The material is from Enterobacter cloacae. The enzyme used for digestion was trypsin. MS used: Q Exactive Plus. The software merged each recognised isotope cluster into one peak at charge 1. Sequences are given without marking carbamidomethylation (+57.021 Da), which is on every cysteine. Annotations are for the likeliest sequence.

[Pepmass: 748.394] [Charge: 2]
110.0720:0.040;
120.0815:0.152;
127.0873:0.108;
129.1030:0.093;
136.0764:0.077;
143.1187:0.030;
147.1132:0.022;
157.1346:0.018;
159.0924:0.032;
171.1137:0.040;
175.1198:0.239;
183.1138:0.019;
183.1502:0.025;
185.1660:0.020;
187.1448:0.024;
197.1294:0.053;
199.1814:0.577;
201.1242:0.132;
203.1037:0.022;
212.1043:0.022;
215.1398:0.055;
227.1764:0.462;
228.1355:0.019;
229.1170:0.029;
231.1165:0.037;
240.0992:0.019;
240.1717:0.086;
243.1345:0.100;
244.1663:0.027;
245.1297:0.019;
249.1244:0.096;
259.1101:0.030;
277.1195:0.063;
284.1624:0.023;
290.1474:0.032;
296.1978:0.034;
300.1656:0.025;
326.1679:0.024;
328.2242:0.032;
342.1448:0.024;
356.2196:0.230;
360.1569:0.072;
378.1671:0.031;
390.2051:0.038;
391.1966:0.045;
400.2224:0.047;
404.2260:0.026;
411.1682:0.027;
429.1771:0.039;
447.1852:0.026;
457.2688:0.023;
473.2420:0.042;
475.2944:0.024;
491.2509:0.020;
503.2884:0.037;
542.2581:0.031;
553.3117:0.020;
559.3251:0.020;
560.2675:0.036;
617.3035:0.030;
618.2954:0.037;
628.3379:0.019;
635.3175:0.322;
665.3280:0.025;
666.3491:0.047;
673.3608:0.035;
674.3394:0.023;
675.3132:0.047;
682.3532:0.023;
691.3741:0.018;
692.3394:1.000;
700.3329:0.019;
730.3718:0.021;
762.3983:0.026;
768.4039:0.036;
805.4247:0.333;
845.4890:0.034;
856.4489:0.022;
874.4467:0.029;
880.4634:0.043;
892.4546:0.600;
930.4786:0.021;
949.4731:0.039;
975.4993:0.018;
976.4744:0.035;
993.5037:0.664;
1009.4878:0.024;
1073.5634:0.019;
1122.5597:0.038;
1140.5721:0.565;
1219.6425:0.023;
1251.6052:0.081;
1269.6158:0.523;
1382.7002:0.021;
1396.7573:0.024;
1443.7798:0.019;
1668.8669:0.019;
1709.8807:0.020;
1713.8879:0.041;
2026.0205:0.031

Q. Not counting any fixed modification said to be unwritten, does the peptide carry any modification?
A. No modifications to list.

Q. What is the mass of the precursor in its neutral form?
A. Neutral mass: 1494.773 Da; formula: (m/z − 1.00728) × 2.

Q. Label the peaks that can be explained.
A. 120.0815 (Imm-F); 143.1187 (internal-LG-28); 171.1137 (internal-LG); 175.1198 (y1); 183.1138 (internal-SL-18); 199.1814 (a2); 201.1242 (internal-SL); 215.1398 (internal-LE-28); 227.1764 (b2); 243.1345 (internal-LE); 245.1297 (internal-PF); 249.1244 (internal-FT); 259.1101 (internal-EF-18); 277.1195 (internal-EF); 290.1474 (y2); 328.2242 (a3); 356.2196 (b3); 360.1569 (internal-EFT-18); 378.1671 (internal-EFT); 390.2051 (internal-LEF); 391.1966 (y3); 475.2944 (a4); 491.2509 (internal-LEFT); 503.2884 (b4); 617.3035 (y5-18); 618.2954 (y5-17); 635.3175 (y5); 673.3608 (b6-18); 675.3132 (y6-17); 691.3741 (b6); 692.3394 (y6); 805.4247 (y7); 874.4467 (y8-18); 892.4546 (y8); 975.4993 (y9-18); 976.4744 (y9-17); 993.5037 (y9); 1122.5597 (y10-18); 1140.5721 (y10); 1251.6052 (y11-18); 1269.6158 (y11); 1382.7002 (y12)

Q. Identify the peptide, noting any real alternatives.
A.
- LLEFTSLGPFTDR, 99%

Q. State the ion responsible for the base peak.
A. Peak m/z 692.3394 -> y6: the last 6 residues (GPFTDR), charge 1+.

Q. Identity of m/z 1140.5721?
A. That's y10 at m/z 1140.5721, in other words the last 10 residues (FTSLGPFTDR), charge 1+.

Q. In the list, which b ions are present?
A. b2, b3, b4 and b6.